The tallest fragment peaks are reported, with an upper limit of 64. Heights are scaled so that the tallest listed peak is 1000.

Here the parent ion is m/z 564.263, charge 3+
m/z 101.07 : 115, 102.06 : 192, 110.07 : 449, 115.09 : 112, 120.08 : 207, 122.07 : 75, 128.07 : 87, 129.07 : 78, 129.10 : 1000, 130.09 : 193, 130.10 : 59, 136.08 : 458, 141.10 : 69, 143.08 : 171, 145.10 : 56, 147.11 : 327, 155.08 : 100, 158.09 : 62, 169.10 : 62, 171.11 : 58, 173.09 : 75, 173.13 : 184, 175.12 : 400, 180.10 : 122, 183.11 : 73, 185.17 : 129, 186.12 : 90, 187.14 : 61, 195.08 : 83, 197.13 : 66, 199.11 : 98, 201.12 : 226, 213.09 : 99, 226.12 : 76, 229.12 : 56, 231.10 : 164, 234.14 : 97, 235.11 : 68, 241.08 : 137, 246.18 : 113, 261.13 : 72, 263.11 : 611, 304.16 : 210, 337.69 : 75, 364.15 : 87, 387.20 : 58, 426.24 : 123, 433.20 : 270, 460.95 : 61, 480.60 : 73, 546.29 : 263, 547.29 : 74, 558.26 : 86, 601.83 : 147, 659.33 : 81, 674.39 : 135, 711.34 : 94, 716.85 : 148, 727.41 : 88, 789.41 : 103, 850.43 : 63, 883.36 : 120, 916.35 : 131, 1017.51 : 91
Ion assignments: 175.12 [y1] | 304.16 [y2] | 433.20 [y3] | 546.29 [y4] | 674.39 [y5] | 337.69 [y5^2] | 789.41 [y6] | 1017.51 [y8] | 601.83 [y10^2] | 659.33 [y11^2] | 716.85 [y12^2] | 158.09 [y1-NH3] | 241.08 [b2-H2O] | 102.06 [a1] | 231.10 [a2] | 558.26 [precursor-H2O^3]
Proposed peptides:
* EEDDGKDIDKIEER [high, 99%]
Modified residues: none; Molecular formula: C68H111N19O31; Monoisotopic mass: 1689.7693 Da; Backbone bonds with an ion: 10 of 13; From protein: EG:100G10.1 protein (EG:100G10.1, O76861); Location: 306-319; Taxon: Drosophila melanogaster

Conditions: The sample comes from Drosophila melanogaster. The protease used was trypsin. How were the spectra acquired? On Q Exactive, using HCD.